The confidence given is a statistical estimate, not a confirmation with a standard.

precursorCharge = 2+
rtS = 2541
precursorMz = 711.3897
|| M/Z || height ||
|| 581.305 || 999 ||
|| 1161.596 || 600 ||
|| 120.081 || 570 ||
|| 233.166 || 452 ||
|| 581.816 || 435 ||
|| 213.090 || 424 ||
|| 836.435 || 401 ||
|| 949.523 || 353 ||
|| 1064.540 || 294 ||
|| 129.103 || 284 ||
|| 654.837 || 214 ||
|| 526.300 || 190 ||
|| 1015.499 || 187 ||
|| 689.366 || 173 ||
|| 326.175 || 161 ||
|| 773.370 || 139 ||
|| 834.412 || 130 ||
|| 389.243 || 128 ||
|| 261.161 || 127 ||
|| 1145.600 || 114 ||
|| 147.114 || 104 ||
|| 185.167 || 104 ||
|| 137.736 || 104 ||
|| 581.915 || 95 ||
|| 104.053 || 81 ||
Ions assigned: imm F at 120.081; y1-H2O at 129.103; y1 at 147.114; int PD at 213.090; a2 at 233.166; b2 at 261.161; int PDI at 326.175; y3 at 389.243; y4 at 526.300; y9^2+ at 581.305; y10^2+ at 654.837; y5 at 689.366; int PDIFYH at 773.370; y6 at 836.435; y7 at 949.523; b8-H2O at 1015.499; y8 at 1064.540; y9 at 1161.596
Suggested sequence: LFPDIFYHLEK (very likely, 90%)
Precursor error: +18.1 ppm; Intensity explained: 85%; Backbone bonds with an ion: 9 of 10; Protein match: UTP--glucose-1-phosphate uridylyltransferase (galU, A0A4P6HL27); Observed mass: 1420.765 Da

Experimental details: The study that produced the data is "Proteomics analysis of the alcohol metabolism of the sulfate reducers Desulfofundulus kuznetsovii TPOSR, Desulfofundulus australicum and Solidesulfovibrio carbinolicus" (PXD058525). Conditions of this sample: material: cells; genotype: wild type; treatment: electron donor: ethanol; dose: 20 mM; medium: sulfate basal medium with cobalt and vitamin B12; time: mid-exponential phase. For digestion, trypsin was used. The fragmentation method was HCD, and the measurements were made on Orbitrap Exploris 480.